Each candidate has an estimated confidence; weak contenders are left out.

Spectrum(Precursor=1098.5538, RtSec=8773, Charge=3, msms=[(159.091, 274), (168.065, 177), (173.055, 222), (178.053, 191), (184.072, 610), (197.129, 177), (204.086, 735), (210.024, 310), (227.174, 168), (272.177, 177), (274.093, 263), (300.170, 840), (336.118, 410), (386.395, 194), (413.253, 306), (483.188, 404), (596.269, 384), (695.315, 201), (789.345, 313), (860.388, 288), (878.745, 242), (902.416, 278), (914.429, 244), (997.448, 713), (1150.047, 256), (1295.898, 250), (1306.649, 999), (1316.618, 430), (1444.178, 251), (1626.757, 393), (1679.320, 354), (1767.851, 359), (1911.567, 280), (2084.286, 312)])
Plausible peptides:
#1 WLILNTQQPDGIFNEFAPVIHAEMTGN[-17.0265]VR (prob. 35%)
#2 other (prob. 65%)
Precursor neutral mass: 3292.640 Da
What each peak is: y12 1306.649 | b2 300.170 | y9 997.448 | y16 1767.851 | y7 789.345 | b3 413.253 | y8 860.388 | immonium W 159.091 | a2 272.177

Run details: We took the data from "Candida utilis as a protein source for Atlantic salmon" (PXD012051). The sample material stems from Salmo salar. The sample: material: blood plasma. The peptides result from digestion with trypsin. Acquisition instrument: Q Exactive.